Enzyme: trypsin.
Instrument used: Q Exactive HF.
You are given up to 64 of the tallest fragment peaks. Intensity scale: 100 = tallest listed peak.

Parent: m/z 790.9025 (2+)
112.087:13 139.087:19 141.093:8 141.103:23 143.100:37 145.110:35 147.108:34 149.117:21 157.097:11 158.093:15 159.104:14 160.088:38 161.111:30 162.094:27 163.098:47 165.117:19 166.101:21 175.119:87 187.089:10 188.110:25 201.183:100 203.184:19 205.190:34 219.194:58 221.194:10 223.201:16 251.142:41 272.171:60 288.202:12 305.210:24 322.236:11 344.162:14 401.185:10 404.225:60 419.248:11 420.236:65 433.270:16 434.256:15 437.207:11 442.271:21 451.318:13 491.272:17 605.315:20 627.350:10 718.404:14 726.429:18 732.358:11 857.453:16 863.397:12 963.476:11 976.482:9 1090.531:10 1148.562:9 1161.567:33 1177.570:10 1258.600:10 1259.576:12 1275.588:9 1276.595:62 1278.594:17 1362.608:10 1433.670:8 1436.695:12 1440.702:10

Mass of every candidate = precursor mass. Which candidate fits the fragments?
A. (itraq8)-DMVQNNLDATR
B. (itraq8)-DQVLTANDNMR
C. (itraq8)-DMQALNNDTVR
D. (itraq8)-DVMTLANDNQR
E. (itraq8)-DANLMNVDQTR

E, i.e. (itraq8)-DANLMNVDQTR. Ion types: b and y; matched: 3 for A, 3 for B, 3 for C, 3 for D and 13 for E.

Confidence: 99%
Ion assignments: {"175.119": "y1", "420.236": "b1", "404.225": "y3", "1161.567": "y10", "305.210": "cleaved tag", "605.315": "b3", "491.272": "b2", "158.093": "y1-NH3", "718.404": "b4", "112.087": "imm. R-NH3", "863.397": "y7", "732.358": "y6", "963.476": "b6", "1177.570": "b8", "1090.531": "y9", "976.482": "y8"}